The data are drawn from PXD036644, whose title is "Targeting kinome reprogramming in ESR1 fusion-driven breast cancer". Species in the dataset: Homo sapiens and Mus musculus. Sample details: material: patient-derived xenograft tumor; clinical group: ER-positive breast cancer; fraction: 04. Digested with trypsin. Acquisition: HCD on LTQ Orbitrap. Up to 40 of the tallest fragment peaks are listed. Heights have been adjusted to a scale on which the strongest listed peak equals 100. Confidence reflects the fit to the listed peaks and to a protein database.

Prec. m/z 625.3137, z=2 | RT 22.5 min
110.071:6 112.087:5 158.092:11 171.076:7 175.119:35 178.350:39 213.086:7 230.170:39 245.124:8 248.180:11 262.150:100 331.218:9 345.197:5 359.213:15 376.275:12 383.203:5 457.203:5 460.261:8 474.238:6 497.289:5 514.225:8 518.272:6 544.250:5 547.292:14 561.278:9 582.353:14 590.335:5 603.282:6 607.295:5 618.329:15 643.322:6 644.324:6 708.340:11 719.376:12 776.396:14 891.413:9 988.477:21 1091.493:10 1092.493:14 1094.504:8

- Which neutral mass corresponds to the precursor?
  Neutral mass = 2 × (m/z − 1.00728) = 1248.613 Da.

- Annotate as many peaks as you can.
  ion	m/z
y1 +R	175.119
y2 +S	262.150
y9	891.413
b1 +[+229.1629]-E	359.213
b2 +T	460.261
b3 +S	547.292
b4 +A	618.329
b5 +T	719.376
b6 +G	776.396
b8 +PD	988.477
y1-NH3	158.092
y2-NH3	245.124
y4-NH3	457.203
y5-NH3	514.225
a1	331.218
a4	590.335
internal-PD	213.086
imm(R-NH3)	112.087
cleaved tag	230.170

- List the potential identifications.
  [+229.1629]-ETSATGPDSR
ID confidence: almost certain

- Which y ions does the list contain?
  y1, y2 and y9.

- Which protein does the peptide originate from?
  Selenocysteine insertion sequence-binding protein 2-like (Secisbp2l, Q6A098, Mus musculus), residues 199 to 208.